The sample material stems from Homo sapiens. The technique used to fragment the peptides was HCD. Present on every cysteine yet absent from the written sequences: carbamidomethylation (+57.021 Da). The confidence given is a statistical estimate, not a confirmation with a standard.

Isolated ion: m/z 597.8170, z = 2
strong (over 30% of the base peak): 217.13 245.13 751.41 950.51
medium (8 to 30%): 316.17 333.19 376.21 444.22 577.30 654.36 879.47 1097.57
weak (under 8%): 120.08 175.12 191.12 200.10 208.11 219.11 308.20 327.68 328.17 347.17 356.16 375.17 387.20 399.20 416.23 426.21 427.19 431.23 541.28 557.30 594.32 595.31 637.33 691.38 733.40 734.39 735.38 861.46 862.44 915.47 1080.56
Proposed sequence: PFAQPPLGPDR (confident, 99%)
Elemental formula: C55H83N15O15
Calculated monoisotopic mass: 1193.6193 Da
Matched intensity: 91%
Bond coverage: 9 of 10
Organism: Homo sapiens
Precursor neutral mass: 1193.619 Da
Residues the ladder does not order: P9-D10
Matched peaks: immonium F (120.08); y1+ (175.12); int FA-CO (191.12); int AQ (200.10); a2+ (217.13); int FA (219.11); b2+ (245.13); int PPL (308.20); b3+ (316.17); y6++ (327.68); int FAQ (347.17); y7++ (376.21); y3+ (387.20); a4+ (416.23); b4-H2O+ (426.21); b4-NH3+ (427.19); y8-H2O++ (431.23); b4+ (444.22); b5+ (541.28); y5+ (557.30); int PPLGPD (577.30); y6-NH3+ (637.33); y6+ (654.36); b7-H2O+ (733.40); b7-NH3+ (734.39); b7+ (751.41); y8-H2O+ (861.46); y8-NH3+ (862.44); y8+ (879.47); y9+ (950.51); y10+ (1097.57)